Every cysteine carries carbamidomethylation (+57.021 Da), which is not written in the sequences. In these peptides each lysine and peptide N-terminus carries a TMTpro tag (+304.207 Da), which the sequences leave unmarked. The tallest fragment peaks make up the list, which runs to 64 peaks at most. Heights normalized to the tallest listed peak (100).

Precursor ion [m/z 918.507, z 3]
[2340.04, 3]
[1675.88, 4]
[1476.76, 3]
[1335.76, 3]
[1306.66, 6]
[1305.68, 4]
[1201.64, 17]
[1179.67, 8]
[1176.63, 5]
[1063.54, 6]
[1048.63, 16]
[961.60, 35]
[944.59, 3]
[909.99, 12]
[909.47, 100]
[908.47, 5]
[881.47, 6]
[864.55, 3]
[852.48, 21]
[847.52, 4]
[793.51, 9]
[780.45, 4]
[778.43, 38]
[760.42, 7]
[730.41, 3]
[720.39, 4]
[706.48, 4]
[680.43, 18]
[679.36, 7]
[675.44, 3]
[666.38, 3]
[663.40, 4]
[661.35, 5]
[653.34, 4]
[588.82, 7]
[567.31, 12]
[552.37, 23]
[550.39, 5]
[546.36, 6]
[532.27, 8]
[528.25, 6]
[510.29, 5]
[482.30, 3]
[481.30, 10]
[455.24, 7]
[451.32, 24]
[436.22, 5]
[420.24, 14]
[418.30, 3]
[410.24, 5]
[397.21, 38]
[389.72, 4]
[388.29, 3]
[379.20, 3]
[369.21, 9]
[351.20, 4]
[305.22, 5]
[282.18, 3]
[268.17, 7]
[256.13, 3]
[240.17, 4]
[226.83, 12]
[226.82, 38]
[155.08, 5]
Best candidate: N[+0.9840]GTTVMPGLELGVMSPALQTK
Estimated confidence: confident, 99%
Modifications: deamidation on N1
Molecular formula: C108[13C]14H207N25[15N]4O37S2
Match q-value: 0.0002
Protein match: Outer membrane protein beta-barrel domain-containing protein (Bd1000, Q6MP64)
Protein positions: 111-131
Order not fixed by the main ion series: G2-T4, P7-G8, G12-V13
Annotation: int. PG (155.08), int. SPA (256.13), int. PGL (268.17), int. PAL (282.18), whole tag (305.22), int. SPAL (369.21), int. PGLE (397.21), int. PALQ (410.24), b1+ (420.24), y1+ (451.32), y6++ (481.30), int. PGLEL (510.29), y2+ (552.37), int. PGLELG (567.31), b4-H2O+ (661.35), y3-NH3+ (663.40), b4+ (679.36), y3+ (680.43), b5-H2O+ (760.42), b5+ (778.43), y4+ (793.51), y5-NH3+ (847.52), y5+ (864.55), a6+ (881.47), b6+ (909.47), y6+ (961.60), y7+ (1048.63), b8+ (1063.54), b9+ (1176.63), y8+ (1179.67), b10+ (1305.68), y10+ (1335.76)

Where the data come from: The digestion used trypsin. Mass spectrometer: Orbitrap Fusion Lumos.